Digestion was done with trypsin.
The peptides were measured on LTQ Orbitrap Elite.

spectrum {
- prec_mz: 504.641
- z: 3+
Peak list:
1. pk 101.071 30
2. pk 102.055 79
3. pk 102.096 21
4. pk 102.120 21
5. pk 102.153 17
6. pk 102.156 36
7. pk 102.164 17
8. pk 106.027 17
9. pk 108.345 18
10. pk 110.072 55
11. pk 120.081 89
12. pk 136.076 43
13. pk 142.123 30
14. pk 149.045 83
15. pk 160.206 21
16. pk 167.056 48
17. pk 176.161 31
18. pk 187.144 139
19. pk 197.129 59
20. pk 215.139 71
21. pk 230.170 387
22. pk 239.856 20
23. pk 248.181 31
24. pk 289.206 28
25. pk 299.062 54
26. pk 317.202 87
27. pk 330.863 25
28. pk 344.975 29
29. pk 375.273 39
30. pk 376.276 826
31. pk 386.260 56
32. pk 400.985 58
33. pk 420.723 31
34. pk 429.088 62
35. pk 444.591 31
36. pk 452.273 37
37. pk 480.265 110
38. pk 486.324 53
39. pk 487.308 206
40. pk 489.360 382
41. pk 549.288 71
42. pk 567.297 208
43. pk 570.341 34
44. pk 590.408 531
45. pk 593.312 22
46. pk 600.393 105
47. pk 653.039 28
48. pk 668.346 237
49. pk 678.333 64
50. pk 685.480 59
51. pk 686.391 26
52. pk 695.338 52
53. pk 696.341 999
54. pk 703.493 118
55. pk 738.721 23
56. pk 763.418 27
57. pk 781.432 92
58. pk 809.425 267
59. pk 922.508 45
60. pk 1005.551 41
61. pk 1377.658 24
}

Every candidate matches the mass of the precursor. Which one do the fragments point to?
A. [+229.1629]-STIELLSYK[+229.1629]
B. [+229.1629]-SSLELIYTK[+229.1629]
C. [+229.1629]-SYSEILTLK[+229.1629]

The answer is C, [+229.1629]-SYSEILTLK[+229.1629].

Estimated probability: 99%
Matched peaks:
ion	m/z
b4	696.34
y1	376.28
y3	590.41
tag ion	230.17
y2	489.36
b5	809.43
a4	668.35
b3	567.30
int LT-CO	187.14
y4	703.49
b2	480.27
a5	781.43
b1	317.20
immonium E	102.06
int LT	215.14
b3-H2O	549.29
b4-H2O	678.33
y4-H2O	685.48
int LT-H2O	197.13
b6	922.51
immonium Y	136.08
b7-H2O	1005.55
a2	452.27
a1	289.21